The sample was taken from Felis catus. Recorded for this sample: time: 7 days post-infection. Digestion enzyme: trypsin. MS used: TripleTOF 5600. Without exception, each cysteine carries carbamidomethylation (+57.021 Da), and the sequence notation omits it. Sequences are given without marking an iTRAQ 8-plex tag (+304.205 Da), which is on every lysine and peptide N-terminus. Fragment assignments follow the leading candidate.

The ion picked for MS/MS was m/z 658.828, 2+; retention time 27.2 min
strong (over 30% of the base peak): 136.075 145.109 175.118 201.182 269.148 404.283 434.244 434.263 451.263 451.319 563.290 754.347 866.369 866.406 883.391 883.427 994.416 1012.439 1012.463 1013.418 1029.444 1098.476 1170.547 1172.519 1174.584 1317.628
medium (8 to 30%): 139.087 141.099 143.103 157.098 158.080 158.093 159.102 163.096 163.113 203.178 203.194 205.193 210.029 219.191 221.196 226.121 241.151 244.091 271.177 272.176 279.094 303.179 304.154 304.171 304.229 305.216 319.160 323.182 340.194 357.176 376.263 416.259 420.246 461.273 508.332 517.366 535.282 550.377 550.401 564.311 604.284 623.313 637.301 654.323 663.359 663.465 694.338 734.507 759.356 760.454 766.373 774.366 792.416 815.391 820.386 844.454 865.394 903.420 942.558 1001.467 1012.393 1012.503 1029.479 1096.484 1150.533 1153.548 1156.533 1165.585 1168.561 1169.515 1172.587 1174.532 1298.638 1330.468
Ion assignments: 451.263 (y3) | 175.118 (y1) | 866.369 (y7-NH3) | 754.347 (y6) | 434.263 (b1) | 434.244 (y3-NH3) | 563.290 (b2) | 1029.444 (b6) | 883.391 (y7) | 136.075 (imm. Y) | 623.313 (y5) | 158.093 (y1-NH3) | 271.177 (y2-NH3) | 694.338 (b3) | 865.394 (y7-H2O)
Top hit: EEMGDYIR
Estimated probability: 99%
PTMs: only the fixed ones | Elemental formula: C49[13C]7H89N14[15N]O19S | Explained intensity: 24% | Bonds covered: 6 of 7 | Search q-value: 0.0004 | Protein's organism: Felis catus | Order not shown by the fragments: G4-D5